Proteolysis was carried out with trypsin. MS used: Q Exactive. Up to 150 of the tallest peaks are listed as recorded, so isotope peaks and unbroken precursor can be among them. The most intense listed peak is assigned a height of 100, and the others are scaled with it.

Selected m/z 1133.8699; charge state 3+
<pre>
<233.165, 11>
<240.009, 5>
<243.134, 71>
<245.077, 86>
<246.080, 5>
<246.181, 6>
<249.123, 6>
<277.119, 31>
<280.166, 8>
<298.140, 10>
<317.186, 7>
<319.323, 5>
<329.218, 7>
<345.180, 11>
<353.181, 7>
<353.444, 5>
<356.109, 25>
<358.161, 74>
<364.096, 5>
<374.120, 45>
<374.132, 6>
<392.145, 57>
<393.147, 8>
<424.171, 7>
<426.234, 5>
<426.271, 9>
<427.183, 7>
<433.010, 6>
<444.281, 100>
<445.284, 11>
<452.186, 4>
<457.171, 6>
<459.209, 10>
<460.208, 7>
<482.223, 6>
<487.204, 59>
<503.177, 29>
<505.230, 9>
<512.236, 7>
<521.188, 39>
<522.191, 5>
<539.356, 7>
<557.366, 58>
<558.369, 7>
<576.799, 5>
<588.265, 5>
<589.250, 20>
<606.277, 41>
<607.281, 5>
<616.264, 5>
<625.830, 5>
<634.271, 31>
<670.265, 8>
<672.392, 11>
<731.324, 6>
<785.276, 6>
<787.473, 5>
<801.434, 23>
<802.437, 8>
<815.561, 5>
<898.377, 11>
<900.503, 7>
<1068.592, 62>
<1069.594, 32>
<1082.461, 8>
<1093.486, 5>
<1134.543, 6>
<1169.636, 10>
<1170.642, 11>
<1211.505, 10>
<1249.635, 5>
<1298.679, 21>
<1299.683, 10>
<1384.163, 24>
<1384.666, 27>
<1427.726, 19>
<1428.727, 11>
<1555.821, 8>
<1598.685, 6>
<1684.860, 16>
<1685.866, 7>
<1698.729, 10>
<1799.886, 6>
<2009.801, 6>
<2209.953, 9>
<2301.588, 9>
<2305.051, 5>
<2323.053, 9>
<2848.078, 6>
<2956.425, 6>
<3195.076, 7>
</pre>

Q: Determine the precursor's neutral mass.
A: With 1.00728 as the proton mass, (m/z − 1.00728) × 3 = 3398.588 Da.

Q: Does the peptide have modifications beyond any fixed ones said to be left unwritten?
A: Nope.

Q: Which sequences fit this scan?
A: IEDEFPSPAEENELDEKEETPAVEDLPTVK
Confidence: secure
Alternative assignments: n/a

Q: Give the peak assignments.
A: 243.134 is b2 | 245.077 is int ED | 246.080 is int ED isotope | 246.181 is y2 | 249.123 is int EF-CO | 277.119 is int EF | 298.140 is int PAE | 329.218 is y3-H2O | 353.181 is int PSPA | 356.109 is int EDE-H2O | 358.161 is b3 | 374.120 is int EDE | 374.132 is int DEF-H2O | 392.145 is int DEF | 393.147 is int DEF isotope | 426.271 is y4-H2O | 427.183 is int PAEE | 444.281 is y4 | 445.284 is y4 isotope | 459.209 is a4 | 482.223 is int PSPAE | 487.204 is b4 | 512.236 is int PAVED | 521.188 is int EDEF | 522.191 is int EDEF isotope | 539.356 is y5-H2O | 557.366 is y5 | 558.369 is y5 isotope | 606.277 is a5 | 607.281 is a5 isotope | 616.264 is b5-H2O | 634.271 is b5 | 670.265 is int PAEENE | 672.392 is y6 | 731.324 is b6 | 801.434 is y7 | 802.437 is y7 isotope | 900.503 is y8 | 1068.592 is y10 | 1069.594 is y10 isotope | 1169.636 is y11 | 1170.642 is y11 isotope | 1298.679 is y12 | 1299.683 is y12 isotope | 1427.726 is y13 | 1428.727 is y13 isotope | 1555.821 is y14 | 1684.860 is y15 | 1685.866 is y15 isotope | 1799.886 is y16

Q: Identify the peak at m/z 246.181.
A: m/z 246.181, ion y2, the last 2 residues (VK), charge 1+.

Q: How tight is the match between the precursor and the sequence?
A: The calculated m/z equals 1133.8665; accordingly, the error equals +3.0 ppm.

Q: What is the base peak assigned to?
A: mz=444.281; ion=y4; description=the last 4 residues (PTVK), charge 1+

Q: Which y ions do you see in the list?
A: y2, y4, y5, y6, y7, y8, y10, y11, y12, y13, y14, y15 and y16.